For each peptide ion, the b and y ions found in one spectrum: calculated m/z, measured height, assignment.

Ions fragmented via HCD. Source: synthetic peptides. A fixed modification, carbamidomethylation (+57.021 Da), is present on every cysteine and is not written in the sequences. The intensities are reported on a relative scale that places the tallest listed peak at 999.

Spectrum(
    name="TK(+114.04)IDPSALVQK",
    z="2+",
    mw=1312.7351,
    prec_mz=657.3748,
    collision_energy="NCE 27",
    mz=np.array([147.113, 275.171, 344.193, 374.240, 457.277, 470.759, 487.324, 520.293, 558.361, 572.304, 606.851, 742.446, 827.426, 857.473, 940.510, 970.557, 1039.578, 1167.637]),
    intensity=np.array([90, 140, 420, 160, 350, 30, 90, 20, 30, 190, 120, 739, 80, 569, 90, 999, 130, 50]),
    assignment=["y1", "y2", "b2", "y3", "b3", "b8²⁺", "y4", "b9²⁺", "y5", "b4", "y10²⁺", "y7", "b7", "y8", "b8", "y9", "b9", "b10"]
)

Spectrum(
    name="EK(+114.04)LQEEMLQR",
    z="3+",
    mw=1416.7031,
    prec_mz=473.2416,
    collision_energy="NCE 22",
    mz=np.array([175.119, 208.634, 274.155, 303.178, 307.169, 338.676, 371.690, 372.188, 403.197, 416.262, 436.211, 485.272, 501.732, 547.302, 613.330, 644.838, 676.345, 742.373, 805.387, 871.416, 1002.456]),
    intensity=np.array([160, 90, 140, 410, 20, 30, 50, 110, 30, 919, 130, 60, 40, 999, 130, 20, 380, 160, 240, 230, 50]),
    assignment=["y1", "y3²⁺", "y4²⁺", "y2", "b4²⁺", "y5²⁺", "b5²⁺", "b2", "y6²⁺", "y3", "b6²⁺", "b3", "b7²⁺", "y4", "b4", "y9²⁺", "y5", "b5", "y6", "b6", "b7"]
)

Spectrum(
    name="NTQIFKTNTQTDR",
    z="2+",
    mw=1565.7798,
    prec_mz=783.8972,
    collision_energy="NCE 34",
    mz=np.array([175.119, 216.098, 290.146, 344.156, 391.194, 457.241, 482.246, 519.252, 555.781, 604.309, 612.323, 620.300, 676.352, 726.876, 734.343, 833.452, 835.390, 947.495, 963.485, 1110.554, 1223.638, 1351.696]),
    intensity=np.array([280, 190, 30, 430, 40, 190, 70, 40, 90, 20, 50, 80, 90, 110, 200, 20, 669, 10, 500, 999, 380, 110]),
    assignment=["y1", "b2", "y2", "b3", "y3", "b4", "y8²⁺", "y4", "y9²⁺", "b5", "y10²⁺", "y5", "y11²⁺", "y12²⁺", "y6", "b7", "y7", "b8", "y8", "y9", "y10", "y11"]
)

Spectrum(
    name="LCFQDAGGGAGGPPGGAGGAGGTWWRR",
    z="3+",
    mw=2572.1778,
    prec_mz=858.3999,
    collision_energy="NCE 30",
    mz=np.array([175.119, 274.122, 421.190, 549.249, 552.278, 587.797, 616.308, 644.818, 664.276, 693.345, 735.313, 741.871, 770.382, 798.893, 834.411, 862.922, 891.433, 919.943, 955.462, 1012.975, 1077.005, 1150.539, 1230.554]),
    intensity=np.array([100, 509, 80, 10, 40, 30, 20, 40, 40, 80, 10, 210, 140, 280, 100, 220, 340, 999, 779, 699, 320, 579, 60]),
    assignment=["y1", "b2", "b3", "b4", "y10²⁺", "y11²⁺", "y12²⁺", "y13²⁺", "b5", "y14²⁺", "b6", "y15²⁺", "y16²⁺", "y17²⁺", "y18²⁺", "y19²⁺", "y20²⁺", "y21²⁺", "y22²⁺", "y23²⁺", "y24²⁺", "y25²⁺", "y26²⁺"]
)